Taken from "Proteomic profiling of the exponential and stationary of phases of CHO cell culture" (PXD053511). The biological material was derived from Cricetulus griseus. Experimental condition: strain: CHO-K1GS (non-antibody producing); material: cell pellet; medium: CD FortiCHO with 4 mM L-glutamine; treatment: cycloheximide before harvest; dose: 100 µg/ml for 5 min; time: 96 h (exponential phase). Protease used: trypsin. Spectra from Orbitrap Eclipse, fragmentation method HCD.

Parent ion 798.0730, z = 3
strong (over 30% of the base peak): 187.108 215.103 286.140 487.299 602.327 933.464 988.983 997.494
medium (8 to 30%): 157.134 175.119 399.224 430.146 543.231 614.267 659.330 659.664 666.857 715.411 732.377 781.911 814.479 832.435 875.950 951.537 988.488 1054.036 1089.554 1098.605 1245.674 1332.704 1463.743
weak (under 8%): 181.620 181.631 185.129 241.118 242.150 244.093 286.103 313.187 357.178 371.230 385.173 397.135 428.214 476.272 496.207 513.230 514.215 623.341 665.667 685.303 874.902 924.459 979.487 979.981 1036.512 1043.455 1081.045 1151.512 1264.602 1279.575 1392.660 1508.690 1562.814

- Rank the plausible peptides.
  DVAIQDSTVMSFFHVLN[Deamidated]GAALR
ID confidence: 99%
Other candidates: none

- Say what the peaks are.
  y1 (175.119); y5 (487.299); y6 (602.327); y7 (715.411); y8 (814.479); y9 (951.537); y9(2+) (476.272); y10 (1098.605); y11 (1245.674); y11(2+) (623.341); y12 (1332.704); y12(2+) (666.857); y13 (1463.743); y13(2+) (732.377); y14 (1562.814); y14(2+) (781.911); y15(2+) (832.435); y16(2+) (875.950); y17(2+) (933.464); y18(2+) (997.494); y19(2+) (1054.036); y20(2+) (1089.554); b2 (215.103); b3 (286.140); b4 (399.224); y17-18(2+) (924.459); y18-18(2+) (988.488); y18-17(2+) (988.983); y20-17(2+) (1081.045); a2 (187.108); a4 (371.230); internal-AI-28 (157.134); internal-AI (185.129); internal-IQ (242.150); internal-QD (244.093); internal-AIQ (313.187); internal-IQD (357.178); internal-AIQD (428.214)